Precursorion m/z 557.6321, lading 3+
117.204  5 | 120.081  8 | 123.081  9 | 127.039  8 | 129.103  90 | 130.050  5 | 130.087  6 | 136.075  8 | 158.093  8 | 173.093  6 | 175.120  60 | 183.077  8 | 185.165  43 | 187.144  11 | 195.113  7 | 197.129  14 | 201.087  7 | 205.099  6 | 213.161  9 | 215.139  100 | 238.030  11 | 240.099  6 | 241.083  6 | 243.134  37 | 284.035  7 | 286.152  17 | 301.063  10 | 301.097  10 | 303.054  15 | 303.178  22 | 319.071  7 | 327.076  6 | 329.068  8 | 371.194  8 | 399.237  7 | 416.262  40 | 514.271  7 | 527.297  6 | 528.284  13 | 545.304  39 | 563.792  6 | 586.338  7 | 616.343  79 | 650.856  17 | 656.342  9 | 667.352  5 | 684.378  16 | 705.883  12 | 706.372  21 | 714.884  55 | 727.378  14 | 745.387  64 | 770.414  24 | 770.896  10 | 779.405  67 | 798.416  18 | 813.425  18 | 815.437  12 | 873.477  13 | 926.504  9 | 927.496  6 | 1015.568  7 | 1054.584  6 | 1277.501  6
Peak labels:
y1 +R	175.120
y2 +Q	303.178
y3 +I	416.262
y4 +E	545.304
y5 +A	616.343
y6 +E	745.387
y7 +K	873.477
y9 +AA	1015.568
y10^2 +R	586.338
y11^2 +E	650.856
y12^2 +Q	714.884
y13^2 +E	779.405
b2 +LE	243.134
b3 +Q	371.194
b5 +ER	656.342
b6 +A	727.378
b7 +A	798.416
b8 +K	926.504
b9^2 +E	528.284
b10^2 +A	563.792
y1-NH3	158.093
y2-NH3	286.152
y3-NH3	399.237
y4-H2O	527.297
y8-NH3	927.496
y12-H2O^2	705.883
y12-NH3^2	706.372
y13-NH3^2	770.896
a2	215.139
a7	770.414
internal-EA-CO	173.093
internal-EA-H2O	183.077
internal-EA	201.087
Ranked matches:
1. LEQERAAKEAEIQR | 99%
PTMs: none; Molecular formula: C69H119N23O25; From protein: OmpA-like domain-containing protein (NITMOv2_2507, A0A0K2GD97); Location: 339-352; Neutral mass: 1669.874 Da

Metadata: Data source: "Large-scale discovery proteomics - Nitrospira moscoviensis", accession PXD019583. organism=Nitrospira moscoviensis. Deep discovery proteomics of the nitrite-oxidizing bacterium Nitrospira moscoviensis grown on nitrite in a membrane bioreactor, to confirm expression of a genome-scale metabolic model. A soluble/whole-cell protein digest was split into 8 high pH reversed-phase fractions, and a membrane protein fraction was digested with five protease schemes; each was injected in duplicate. Experimental condition: strain: M-1; genome: NZ_CP011801.1; material: cells; medium: NOB mineral salts medium with nitrite; setting: membrane bioreactor, steady state; extract: membrane protein fraction (DDM solubilised). Protease for the digest: trypsin. Spectra from Q Exactive.